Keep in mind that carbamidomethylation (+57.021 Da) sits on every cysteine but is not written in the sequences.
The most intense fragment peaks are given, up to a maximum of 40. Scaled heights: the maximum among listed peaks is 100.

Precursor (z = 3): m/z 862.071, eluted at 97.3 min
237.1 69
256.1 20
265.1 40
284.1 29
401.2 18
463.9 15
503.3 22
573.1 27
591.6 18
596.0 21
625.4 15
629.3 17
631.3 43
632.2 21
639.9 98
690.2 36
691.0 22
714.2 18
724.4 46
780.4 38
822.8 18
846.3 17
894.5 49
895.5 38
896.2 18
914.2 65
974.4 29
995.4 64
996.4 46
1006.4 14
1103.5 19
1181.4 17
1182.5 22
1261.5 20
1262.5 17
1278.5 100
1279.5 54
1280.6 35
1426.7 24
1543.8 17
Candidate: TYIDTSVDFYTPWTNNYTNLR
Probability correct: 99%
Explained intensity: 51% | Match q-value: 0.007 | Species: Filifactor alocis | Measured neutral mass: 2583.191 Da
Fragment assignments: 503.3 -> y4+, 894.5 -> y7+, 995.4 -> y8+, 1181.4 -> y9+, 591.6 -> y9++, 1278.5 -> y10+, 639.9 -> y10++, 690.2 -> y11++, 265.1 -> b2+, 846.3 -> b14++, 237.1 -> a2+, 780.4 -> y6+ or b7+, 996.4 -> y8+ isotope, 1279.5 -> y10+ isotope

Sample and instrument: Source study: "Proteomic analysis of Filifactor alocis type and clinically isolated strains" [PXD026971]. The sample originates from Filifactor alocis. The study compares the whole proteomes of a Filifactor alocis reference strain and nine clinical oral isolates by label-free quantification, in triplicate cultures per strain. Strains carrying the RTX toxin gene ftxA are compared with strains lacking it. Conditions of this sample: material: cells; medium: fastidious anaerobe agar; time: 3 days; extract: tryptic digest (PreOmics iST). The protein sample was treated with trypsin for digestion. These are HCD spectra acquired on Orbitrap Fusion. Fragments were measured at unit resolution, so match them within 0.5 m/z.